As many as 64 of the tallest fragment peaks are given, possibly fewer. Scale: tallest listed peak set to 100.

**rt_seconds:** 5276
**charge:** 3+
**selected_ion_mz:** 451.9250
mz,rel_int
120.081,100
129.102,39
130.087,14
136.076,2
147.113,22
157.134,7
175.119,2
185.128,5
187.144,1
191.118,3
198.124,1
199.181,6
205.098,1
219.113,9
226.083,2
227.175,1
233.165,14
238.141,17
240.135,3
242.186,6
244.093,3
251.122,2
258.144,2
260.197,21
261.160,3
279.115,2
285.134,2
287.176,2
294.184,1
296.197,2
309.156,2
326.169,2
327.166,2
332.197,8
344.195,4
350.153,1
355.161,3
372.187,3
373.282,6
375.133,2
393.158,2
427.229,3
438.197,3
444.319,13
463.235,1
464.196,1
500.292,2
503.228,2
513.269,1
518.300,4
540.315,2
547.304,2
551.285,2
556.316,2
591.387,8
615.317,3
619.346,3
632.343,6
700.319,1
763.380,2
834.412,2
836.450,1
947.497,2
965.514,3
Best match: FLKENMFAIIK
Confidence: very strong, 99%
Molecular formula: C65H104N14O15S; Theoretical neutral mass: 1352.7526 Da; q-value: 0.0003; Neutral mass: 1352.753 Da; Residues the ladder does not order: F1-L2
Fragment assignments: 120.08 -> immonium F, 129.10 -> y1-18, 147.11 -> y1, 260.20 -> y2, 130.09 -> y1-17, 233.17 -> a2, 444.32 -> y4, 219.11 -> int. FA, 591.39 -> y5, 332.20 -> int. FAI, 157.13 -> int. AI-28, 242.19 -> y2-18, 199.18 -> int. II-28, 632.34 -> b5, 373.28 -> y3, 185.13 -> int. AI, 518.30 -> b4, 191.12 -> int. FA-28, 615.32 -> b5-17, 244.09 -> int. EN, 261.16 -> b2, 965.51 -> y8, 372.19 -> int. KEN, 240.14 -> int. KE-18, 375.13 -> int. ENM, 503.23 -> int. KENM, 547.30 -> y9^2, 393.16 -> int. NMF, 226.08 -> int. EN-18, 251.12 -> int. MF-28, 763.38 -> b6, 279.12 -> int. MF, 947.50 -> y8-18, 258.14 -> int. KE, 296.20 -> y5^2, 500.29 -> b4-18, 227.18 -> int. II, 350.15 -> int. MFA, 187.14 -> y3^2, 464.20 -> int. NMFA, 463.24 -> int. MFAI

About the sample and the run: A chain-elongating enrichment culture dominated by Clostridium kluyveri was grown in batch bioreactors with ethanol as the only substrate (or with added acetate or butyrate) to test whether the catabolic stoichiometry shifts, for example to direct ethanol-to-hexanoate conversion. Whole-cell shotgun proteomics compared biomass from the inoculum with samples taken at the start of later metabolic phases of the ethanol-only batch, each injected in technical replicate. Experimental condition: organism: Clostridium kluyveri-dominated enrichment culture; material: cell pellet; medium: mineral medium. Peptides were produced with trypsin as the protease. Instrument: Q Exactive (fragmentation by HCD).